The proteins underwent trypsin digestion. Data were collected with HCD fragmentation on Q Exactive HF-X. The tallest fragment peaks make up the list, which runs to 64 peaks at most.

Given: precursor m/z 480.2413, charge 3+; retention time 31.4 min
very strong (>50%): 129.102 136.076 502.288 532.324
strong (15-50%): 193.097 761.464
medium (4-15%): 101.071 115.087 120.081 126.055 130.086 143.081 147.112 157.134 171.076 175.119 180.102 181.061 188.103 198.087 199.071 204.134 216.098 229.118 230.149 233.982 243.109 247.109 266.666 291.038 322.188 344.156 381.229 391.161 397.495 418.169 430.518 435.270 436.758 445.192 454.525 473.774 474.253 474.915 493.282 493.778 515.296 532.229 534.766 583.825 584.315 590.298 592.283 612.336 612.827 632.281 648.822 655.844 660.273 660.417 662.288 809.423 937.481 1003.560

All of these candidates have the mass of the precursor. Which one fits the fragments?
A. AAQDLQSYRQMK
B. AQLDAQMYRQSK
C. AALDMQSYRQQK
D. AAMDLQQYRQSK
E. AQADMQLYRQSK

Which one? C, AALDMQSYRQQK.

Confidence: 99%
Identified fragments: 147.112: y1+, 809.423: y6+, 937.481: y7+, 534.766: y8++, 592.283: y9++, 648.822: y10++, 143.081: b2+, 129.102: y1-H2O+, 130.086: y1-NH3+, 115.087: a2+, 101.071: Imm-Q, 136.076: Imm-Y